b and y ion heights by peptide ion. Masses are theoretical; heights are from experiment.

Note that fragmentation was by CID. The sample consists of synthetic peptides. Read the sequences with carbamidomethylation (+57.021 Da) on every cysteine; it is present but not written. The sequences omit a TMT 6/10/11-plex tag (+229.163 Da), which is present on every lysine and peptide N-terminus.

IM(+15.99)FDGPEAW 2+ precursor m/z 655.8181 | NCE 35
205.097 : 176 [y1]
276.134 : 118 [y2]
343.254 : 29 [b1]
490.290 : 88 [b2]
502.230 : 59 [y4]
559.251 : 118 [y5]
637.358 : 323 [b3]
674.278 : 118 [y6]
752.385 : 147 [b4]
809.406 : 147 [b5]
821.346 : 29 [y7]
1035.502 : 265 [b7]
1106.539 : 1000 [b8]

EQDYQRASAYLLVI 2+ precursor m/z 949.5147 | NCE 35
359.213 : 20 [b1]
487.271 : 20 [b2]
560.783 : 10 [b7²⁺]
602.298 : 170 [b3]
604.299 : 30 [b8²⁺]
620.402 : 10 [y5]
639.817 : 20 [b9²⁺]
691.439 : 20 [y6]
706.383 : 10 [y12²⁺]
721.349 : 240 [b10²⁺]
765.362 : 110 [b4]
770.412 : 30 [y13²⁺]
778.471 : 590 [y7]
834.433 : 1000 [b12²⁺]
849.508 : 30 [y8]
883.967 : 830 [b13²⁺]
893.420 : 150 [b5]
1120.558 : 20 [b7]
1133.668 : 70 [y10]
1278.628 : 20 [b9]
1296.731 : 130 [y11]
1411.758 : 10 [y12]
1441.691 : 20 [b10]
1539.817 : 10 [y13]
1554.775 : 20 [b11]
1667.859 : 20 [b12]

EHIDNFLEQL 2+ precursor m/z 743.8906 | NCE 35
260.160 : 40 [y2]
359.213 : 10 [b1]
389.203 : 30 [y3]
419.716 : 60 [b5²⁺]
493.251 : 240 [b6²⁺]
496.272 : 30 [b2]
502.287 : 20 [y4]
549.793 : 230 [b7²⁺]
609.356 : 80 [b3]
614.314 : 630 [b8²⁺]
649.356 : 30 [y5]
678.343 : 1000 [b9²⁺]
724.383 : 90 [b4]
763.398 : 10 [y6]
838.426 : 70 [b5]
878.425 : 10 [y7]
985.494 : 180 [b6]
1098.578 : 300 [b7]
1128.568 : 10 [y9]
1227.621 : 320 [b8]

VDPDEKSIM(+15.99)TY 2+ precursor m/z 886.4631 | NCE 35
329.239 : 70 [b1]
430.164 : 50 [y3]
444.266 : 1000 [b2]
543.248 : 40 [y4]
558.794 : 20 [y7²⁺]
571.827 : 70 [b6²⁺]
615.343 : 60 [b7²⁺]
630.280 : 20 [y5]
656.345 : 420 [b4]
664.834 : 90 [y9²⁺]
671.885 : 210 [b8²⁺]
722.347 : 40 [y10²⁺]
745.402 : 190 [b9²⁺]
785.388 : 150 [b5]
795.926 : 500 [b10²⁺]
987.538 : 90 [y6]
1116.581 : 270 [y7]
1142.646 : 10 [b6]
1229.678 : 30 [b7]
1231.608 : 10 [y8]
1328.661 : 790 [y9]
1342.762 : 50 [b8]
1443.688 : 80 [y10]

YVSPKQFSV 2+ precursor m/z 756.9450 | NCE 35
393.234 : 590 [b1]
492.302 : 570 [b2]
517.326 : 250 [b5²⁺]
560.832 : 40 [y8²⁺]
579.334 : 450 [b3]
581.355 : 630 [b6²⁺]
654.889 : 1000 [b7²⁺]
676.387 : 30 [b4]
698.405 : 640 [b8²⁺]
837.503 : 50 [y5]
934.556 : 630 [y6]
1021.588 : 890 [y7]
1033.645 : 50 [b5]
1120.656 : 580 [y8]
1161.703 : 20 [b6]

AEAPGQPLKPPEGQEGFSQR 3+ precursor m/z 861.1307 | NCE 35
301.207 : 30 [b1]
430.250 : 150 [b2]
454.715 : 10 [y8²⁺]
501.287 : 160 [b3]
567.762 : 10 [y10²⁺]
594.299 : 110 [y5]
598.340 : 10 [b4]
616.289 : 150 [y11²⁺]
655.361 : 30 [b5]
675.911 : 1000 [b9²⁺]
723.342 : 30 [y6]
724.437 : 40 [b10²⁺]
772.964 : 30 [b11²⁺]
783.420 : 240 [b6]
794.918 : 80 [y12²⁺]
837.485 : 160 [b12²⁺]
851.401 : 200 [y7]
880.473 : 10 [b7]
899.986 : 240 [y14²⁺]
908.422 : 170 [y8]
930.025 : 30 [b14²⁺]
964.015 : 10 [y15²⁺]
992.526 : 40 [y16²⁺]
993.557 : 70 [b8]
994.546 : 160 [b15²⁺]
1023.057 : 30 [b16²⁺]
1037.465 : 40 [y9]
1041.052 : 240 [y17²⁺]
1076.571 : 100 [y18²⁺]
1096.591 : 30 [b17²⁺]
1134.517 : 80 [y10]
1141.092 : 40 [y19²⁺]
1204.137 : 80 [b19²⁺]
1231.570 : 810 [y11]
1350.815 : 110 [b9]
1588.828 : 20 [y12]